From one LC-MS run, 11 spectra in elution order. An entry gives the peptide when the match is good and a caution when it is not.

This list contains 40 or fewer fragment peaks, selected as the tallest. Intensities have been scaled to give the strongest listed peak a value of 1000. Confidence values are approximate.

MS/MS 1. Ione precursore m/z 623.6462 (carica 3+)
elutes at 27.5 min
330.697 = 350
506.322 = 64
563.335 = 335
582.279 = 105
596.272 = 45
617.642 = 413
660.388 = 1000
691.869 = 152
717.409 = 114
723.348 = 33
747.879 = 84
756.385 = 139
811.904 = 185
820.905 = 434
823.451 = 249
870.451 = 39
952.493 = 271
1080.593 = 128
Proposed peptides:
1. EVEEC[+57.0215]K[+14.0157]KEYPGAFIR 80%
2. EVEEC[+57.0215]KK[+14.0157]EYPGAFIR 5%
Too few site-determining ions to place the modification firmly.
Observed mass: 1867.917 Da
Marked peaks for the leading candidate: y6 2+ (330.697) | y5 (563.335) | b9-H2O 2+ (596.272) | p-H2O 3+ (617.642) | y6 (660.388) | y11 2+ (691.869) | y12-NH3 2+ (747.879) | y12 2+ (756.385) | y13-H2O 2+ (811.904) | y13 2+ (820.905) | y7 (823.451) | y14 2+ (870.451) | y8 (952.493) | y9 (1080.593)

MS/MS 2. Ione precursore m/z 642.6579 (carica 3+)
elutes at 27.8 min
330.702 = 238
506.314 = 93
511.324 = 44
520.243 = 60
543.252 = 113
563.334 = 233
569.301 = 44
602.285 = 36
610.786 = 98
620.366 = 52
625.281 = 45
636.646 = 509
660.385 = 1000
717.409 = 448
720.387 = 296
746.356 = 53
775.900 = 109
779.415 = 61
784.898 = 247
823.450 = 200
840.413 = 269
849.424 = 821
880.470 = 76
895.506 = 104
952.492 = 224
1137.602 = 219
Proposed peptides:
1. EVEEC[+57.0215]K[+14.0157]KEYPNAFIR 70%
2. EVEEC[+57.0215]KKE[+14.0157]YPNAFIR 10%
3. EVEE[+14.0157]C[+57.0215]KKEYPNAFIR 5%
4. EVEEC[+57.0215]KK[+14.0157]EYPNAFIR 5%
Too few site-determining ions to place the modification firmly.
Observed mass: 1924.952 Da
Marked peaks for the leading candidate: y4 (506.314) | y9 2+ (569.301) | p-H2O 3+ (636.646) | y6 (717.409) | y11 2+ (720.387) | b12 2+ (746.356) | y12-H2O 2+ (775.900) | y12 2+ (784.898) | y13-H2O 2+ (840.413) | y13 2+ (849.424) | y7 (880.470) | y9 (1137.602)

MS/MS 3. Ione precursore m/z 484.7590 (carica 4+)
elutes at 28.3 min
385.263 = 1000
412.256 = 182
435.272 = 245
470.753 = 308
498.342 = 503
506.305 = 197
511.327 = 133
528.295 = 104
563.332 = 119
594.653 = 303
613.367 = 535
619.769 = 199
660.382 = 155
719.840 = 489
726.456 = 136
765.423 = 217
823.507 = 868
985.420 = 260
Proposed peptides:
1. GPDHPH[+15.9949]EAQKPLDLPIR 25%
2. GPDHP[+15.9949]HEAQKPLDLPIR 20%
3. GPDH[+15.9949]PHEAQKPLDLPIR 15%
4. GP[+15.9949]DHPHEAQKPLDLPIR 10%
Too few site-determining ions to place the modification firmly.
Observed mass: 1935.007 Da
Marked peaks for the leading candidate: y3 (385.263) | y7 2+ (412.256) | y4 (498.342) | y15 3+ (594.653) | y5 (613.367) | b13 2+ (719.840) | y6 (726.456) | y13 2+ (765.423) | y7 (823.507) | b9 (985.420)

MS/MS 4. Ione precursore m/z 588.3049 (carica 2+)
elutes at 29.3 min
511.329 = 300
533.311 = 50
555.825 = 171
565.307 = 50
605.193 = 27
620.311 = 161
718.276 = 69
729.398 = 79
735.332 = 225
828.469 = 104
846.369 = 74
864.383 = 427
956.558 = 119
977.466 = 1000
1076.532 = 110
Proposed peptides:
1. VVIEDC[+57.0215]GE[+14.0157]LK 80%
Observed mass: 1174.595 Da
Marked peaks: y5 (620.311) | y6 (735.332) | y7-H2O (846.369) | y7 (864.383) | y8 (977.466) | y9 (1076.532)

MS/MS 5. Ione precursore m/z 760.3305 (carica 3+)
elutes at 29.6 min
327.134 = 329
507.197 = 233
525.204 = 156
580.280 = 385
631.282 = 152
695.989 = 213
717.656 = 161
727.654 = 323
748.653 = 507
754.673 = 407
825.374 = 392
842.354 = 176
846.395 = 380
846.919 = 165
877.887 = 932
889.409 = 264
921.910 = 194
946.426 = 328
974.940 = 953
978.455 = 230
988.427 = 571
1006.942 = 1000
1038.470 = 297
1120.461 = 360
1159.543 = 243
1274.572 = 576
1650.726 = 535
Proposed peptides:
1. EHGNSPGYYDGRYW[+15.9949]TM[+15.9949]WK 15%
2. EHGNSPGYYDGRYWTM[+15.9949]W[+15.9949]K 15%
3. EHGNSPGYYDGRYW[+15.9949]TMW[+15.9949]K 5%
Too few site-determining ions to place the modification firmly.
Observed mass: 2277.970 Da
Marked peaks for the leading candidate: b5-H2O (507.197) | b5 (525.204) | y8 2+ (580.280) | b8 (842.354) | y13 2+ (877.887) | y6 (946.426) | y16-CH4SO 2+ (974.940) | y16 2+ (1006.942) | b10 (1120.461) | y8 (1159.543) | y9 (1274.572)

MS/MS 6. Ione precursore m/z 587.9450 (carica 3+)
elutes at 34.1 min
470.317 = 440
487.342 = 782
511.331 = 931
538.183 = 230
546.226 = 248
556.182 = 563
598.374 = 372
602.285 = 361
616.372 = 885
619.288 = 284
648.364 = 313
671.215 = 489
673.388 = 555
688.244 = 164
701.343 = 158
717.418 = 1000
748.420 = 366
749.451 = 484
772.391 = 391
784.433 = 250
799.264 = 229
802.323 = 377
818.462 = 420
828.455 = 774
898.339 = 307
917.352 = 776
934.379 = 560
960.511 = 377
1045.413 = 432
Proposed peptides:
1. FVSESVEDQTEQVLK with an aluminium ion in place of three protons (+23.958 Da); the site is not settled 40%
Observed mass: 1760.813 Da
Marked peaks: y5 (616.372) | y6 (717.418) | b7 (802.323) | y7-NH3 (828.455) | b8 (917.352) | y8 (960.511) | b9 (1045.413)

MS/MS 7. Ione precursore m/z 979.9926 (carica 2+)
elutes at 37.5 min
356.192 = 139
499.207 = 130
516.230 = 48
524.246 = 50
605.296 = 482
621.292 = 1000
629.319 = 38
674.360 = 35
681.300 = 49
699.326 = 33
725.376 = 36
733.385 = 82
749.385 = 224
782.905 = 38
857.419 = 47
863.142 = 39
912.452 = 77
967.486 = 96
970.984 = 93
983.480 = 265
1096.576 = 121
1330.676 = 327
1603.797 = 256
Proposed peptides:
1. QVQC[+57.0215]ISFIAYKPP[+15.9949]SFTG 50%
2. QVQC[+57.0215]ISFIAYKP[+15.9949]PSFTG 20%
Too few site-determining ions to place the modification firmly.
Observed mass: 1957.971 Da
Marked peaks for the leading candidate: b3 (356.192) | b4-NH3 (499.207) | b4 (516.230) | y5 (524.246) | y6 (621.292) | b5 (629.319) | b6-NH3 (699.326) | y7 (749.385) | y15-H2O 2+ (857.419) | y8 (912.452) | p-H2O 2+ (970.984) | y9 (983.480) | y10 (1096.576) | y12 (1330.676) | y14 (1603.797)

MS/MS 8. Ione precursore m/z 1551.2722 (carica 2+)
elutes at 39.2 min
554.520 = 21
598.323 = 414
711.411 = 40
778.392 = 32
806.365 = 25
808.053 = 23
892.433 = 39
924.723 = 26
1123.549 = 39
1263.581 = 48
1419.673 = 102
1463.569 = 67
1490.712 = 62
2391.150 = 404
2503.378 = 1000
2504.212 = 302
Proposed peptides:
1. HAGDLGNINANADGVAETTIVDNQIPLTGPN 60%
Observed mass: 3100.530 Da
Marked peaks: y6 (598.323) | y7 (711.411) | b8 (778.392) | b9 (892.433) | b13 (1263.581) | b15 (1419.673) | b16 (1490.712) | b24 (2391.150) | b25 (2504.212)

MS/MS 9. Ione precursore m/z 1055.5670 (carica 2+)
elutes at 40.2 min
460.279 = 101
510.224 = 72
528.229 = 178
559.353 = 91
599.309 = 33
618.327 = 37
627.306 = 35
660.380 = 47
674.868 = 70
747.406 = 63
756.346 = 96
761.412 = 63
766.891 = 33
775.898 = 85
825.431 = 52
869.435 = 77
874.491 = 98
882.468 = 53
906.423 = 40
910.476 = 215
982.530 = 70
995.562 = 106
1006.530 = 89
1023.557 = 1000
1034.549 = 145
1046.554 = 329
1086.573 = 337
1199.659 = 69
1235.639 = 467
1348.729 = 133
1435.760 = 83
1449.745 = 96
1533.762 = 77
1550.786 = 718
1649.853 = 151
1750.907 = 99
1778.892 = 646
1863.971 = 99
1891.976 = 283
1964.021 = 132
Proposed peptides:
1. RHRNGESSLLPTTTVTPSR as its M+1 isotope 65%
Observed mass: 2109.119 Da (M+1 peak)
Marked peaks: b12 2+ (674.868) | y7 (761.412) | b14-H2O 2+ (766.891) | b14 2+ (775.898) | b15 2+ (825.431) | b8-H2O (906.423) | p-NH3 2+ (1046.554) | b13 (1449.745) | b14-NH3 (1533.762) | b14 (1550.786) | b15 (1649.853) | b16 (1750.907)

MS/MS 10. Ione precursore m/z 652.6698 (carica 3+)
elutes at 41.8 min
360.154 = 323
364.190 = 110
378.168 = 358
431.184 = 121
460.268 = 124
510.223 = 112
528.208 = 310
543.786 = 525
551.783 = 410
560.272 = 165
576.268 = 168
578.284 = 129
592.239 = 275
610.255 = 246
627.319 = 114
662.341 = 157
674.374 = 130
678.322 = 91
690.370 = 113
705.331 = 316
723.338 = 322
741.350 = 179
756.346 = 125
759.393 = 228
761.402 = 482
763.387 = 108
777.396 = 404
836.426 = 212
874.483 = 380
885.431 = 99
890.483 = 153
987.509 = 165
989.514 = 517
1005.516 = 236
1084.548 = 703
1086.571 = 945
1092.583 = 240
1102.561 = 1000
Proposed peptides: not identified
Observed mass: 1954.988 Da

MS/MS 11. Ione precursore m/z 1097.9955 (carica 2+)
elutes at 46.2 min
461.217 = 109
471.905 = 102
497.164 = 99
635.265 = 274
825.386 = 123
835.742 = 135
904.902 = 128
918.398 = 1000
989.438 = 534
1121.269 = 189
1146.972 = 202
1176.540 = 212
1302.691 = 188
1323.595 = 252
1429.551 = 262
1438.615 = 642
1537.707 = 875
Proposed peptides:
1. ADEPVFVDFWAPWC[+71.0371]GPC[+57.0215]K 40%
Observed mass: 2193.976 Da
Marked peaks: y4 (461.217) | y5 (635.265) | y7 (918.398) | y8 (989.438)

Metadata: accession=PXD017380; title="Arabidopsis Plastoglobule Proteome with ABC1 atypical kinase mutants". Sample organism: Arabidopsis thaliana. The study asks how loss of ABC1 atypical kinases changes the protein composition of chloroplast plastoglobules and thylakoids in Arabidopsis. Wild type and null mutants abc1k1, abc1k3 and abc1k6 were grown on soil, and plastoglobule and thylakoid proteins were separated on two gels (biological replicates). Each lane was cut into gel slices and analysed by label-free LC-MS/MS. Sample details: strain: Col-0; time: 2.5 weeks growth; medium: soil, 16 hour photoperiod. Enzyme used for proteolysis: trypsin. What were the spectra measured on? Q Exactive.